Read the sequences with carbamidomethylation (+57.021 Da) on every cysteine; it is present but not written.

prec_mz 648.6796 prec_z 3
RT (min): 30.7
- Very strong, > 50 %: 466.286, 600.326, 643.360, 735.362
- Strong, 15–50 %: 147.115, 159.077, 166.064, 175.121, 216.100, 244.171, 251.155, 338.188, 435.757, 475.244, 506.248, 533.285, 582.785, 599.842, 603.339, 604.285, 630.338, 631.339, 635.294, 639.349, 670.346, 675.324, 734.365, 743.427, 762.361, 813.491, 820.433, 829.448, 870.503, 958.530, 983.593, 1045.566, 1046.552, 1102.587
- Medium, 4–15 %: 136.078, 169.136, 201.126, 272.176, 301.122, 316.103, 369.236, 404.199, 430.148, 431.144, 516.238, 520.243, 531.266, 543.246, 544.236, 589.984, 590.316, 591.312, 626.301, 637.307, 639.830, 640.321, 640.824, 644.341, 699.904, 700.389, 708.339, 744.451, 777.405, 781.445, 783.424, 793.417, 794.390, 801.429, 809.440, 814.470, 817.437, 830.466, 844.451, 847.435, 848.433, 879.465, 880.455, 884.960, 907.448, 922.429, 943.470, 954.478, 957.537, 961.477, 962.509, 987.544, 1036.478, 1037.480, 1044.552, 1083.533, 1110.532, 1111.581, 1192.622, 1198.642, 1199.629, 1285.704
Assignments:
175.121,y1 +R
272.176,y2 +P
369.236,y3 +P
466.286,y4 +P
603.339,y5 +H
813.491,y7 +PI
870.503,y8 +G
435.757,y8²⁺
983.593,y9 +L
599.842,y11²⁺ +SQ
1285.704,y12 +S
643.360,y12²⁺
699.904,y13²⁺ +I
743.427,y14²⁺ +S
829.448,y16²⁺ +GD
159.077,b2 +AS
820.433,y16-H2O²⁺
884.960,y17-NH3²⁺
Peptide call: ASQGDSISSQLGPIHPPPR
Confidence: 99%
Not ruled out: none
Molecular formula: C83H134N26O28
Monoisotopic mass: 1942.9861 Da
Precursor error: +15.9 ppm
Backbone bonds with an ion: 14 of 18
Organism: Homo sapiens
Neutral mass: 1943.017 Da

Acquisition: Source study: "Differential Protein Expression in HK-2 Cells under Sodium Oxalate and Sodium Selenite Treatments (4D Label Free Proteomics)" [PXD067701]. Origin (species): Homo sapiens. Recorded for this sample: strain: HK-2; material: cells; treatment: sodium oxalate. The proteins were cleaved with trypsin. Fragmentation was carried out by HCD, with Q Exactive as the instrument.